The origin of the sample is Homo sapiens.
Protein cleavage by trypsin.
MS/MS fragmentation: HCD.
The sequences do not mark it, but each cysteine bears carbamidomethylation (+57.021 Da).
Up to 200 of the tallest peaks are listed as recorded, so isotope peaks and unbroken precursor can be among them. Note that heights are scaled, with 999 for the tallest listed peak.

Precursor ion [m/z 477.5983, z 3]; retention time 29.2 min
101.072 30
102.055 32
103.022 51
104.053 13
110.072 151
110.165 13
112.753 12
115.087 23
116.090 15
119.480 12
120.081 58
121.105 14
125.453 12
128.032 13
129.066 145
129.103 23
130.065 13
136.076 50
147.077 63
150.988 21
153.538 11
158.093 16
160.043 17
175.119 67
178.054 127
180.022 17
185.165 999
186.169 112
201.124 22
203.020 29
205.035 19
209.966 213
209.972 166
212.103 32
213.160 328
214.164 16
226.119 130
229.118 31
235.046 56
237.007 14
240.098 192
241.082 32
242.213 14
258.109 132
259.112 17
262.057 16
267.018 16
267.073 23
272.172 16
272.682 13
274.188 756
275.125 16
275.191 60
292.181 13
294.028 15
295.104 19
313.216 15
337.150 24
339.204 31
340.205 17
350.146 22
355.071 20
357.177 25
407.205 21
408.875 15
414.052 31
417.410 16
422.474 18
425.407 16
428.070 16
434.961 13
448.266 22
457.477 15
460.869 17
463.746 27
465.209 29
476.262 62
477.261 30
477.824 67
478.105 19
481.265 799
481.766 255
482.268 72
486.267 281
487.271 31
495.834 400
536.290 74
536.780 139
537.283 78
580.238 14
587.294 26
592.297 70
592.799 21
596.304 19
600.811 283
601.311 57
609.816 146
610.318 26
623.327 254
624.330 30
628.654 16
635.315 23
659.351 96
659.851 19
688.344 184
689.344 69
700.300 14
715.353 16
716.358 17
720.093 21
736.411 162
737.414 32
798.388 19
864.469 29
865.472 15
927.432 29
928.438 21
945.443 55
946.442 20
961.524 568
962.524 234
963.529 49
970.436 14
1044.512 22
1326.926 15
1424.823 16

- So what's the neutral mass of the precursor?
  The neutral mass is 1429.773 Da, from (m/z − 1.00728) × 3.

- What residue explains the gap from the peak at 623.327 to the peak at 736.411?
  The residue mass of leucine or isoleucine (L/I) is 113.084, which matches the gap of 113.084.

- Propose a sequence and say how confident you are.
  LVEQPQLHPDVR
Chance of being right: 0.99
Close rivals: -

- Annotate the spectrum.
  imm. Q (101.072) | imm. E (102.055) | imm. H (110.072) | y1-NH3 (158.093) | y1 (175.119) | a2 (185.165) | a2 isotope (186.169) | internal VE-CO (201.124) | b2 (213.160) | b2 isotope (214.164) | internal QP (226.119) | internal VE (229.118) | internal EQ-H2O (240.098) | internal EQ (258.109) | internal EQ isotope (259.112) | y2 (274.188) | y2 isotope (275.191) | internal PQL (339.204) | internal HPD (350.146) | internal VEQ (357.177) | internal PQLH (476.262) | internal PQLH isotope (477.261) | y8++ (481.265) | y8++ isotope (481.766) | y8++ 2nd isotope (482.268) | y4 (486.267) | y4 isotope (487.271) | y9-H2O++ (536.290) | y9-NH3++ (536.780) | y9-NH3++ isotope (537.283) | y10-H2O++ (600.811) | y10-H2O++ isotope (601.311) | y10++ (609.816) | y10++ isotope (610.318) | y5 (623.327) | y5 isotope (624.330) | y11++ (659.351) | y11++ isotope (659.851) | internal PQLHPD (688.344) | internal PQLHPD isotope (689.344) | y6 (736.411) | y6 isotope (737.414) | y7 (864.469) | y7 isotope (865.472) | y8 (961.524) | y8 isotope (962.524) | y8 2nd isotope (963.529)

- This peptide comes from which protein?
  Polycomb group protein ASXL1 (ASXL1, Q8IXJ9), residues 775 to 786.

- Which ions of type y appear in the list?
  y1, y2, y4, y5, y6, y7, y8, y10 and y11.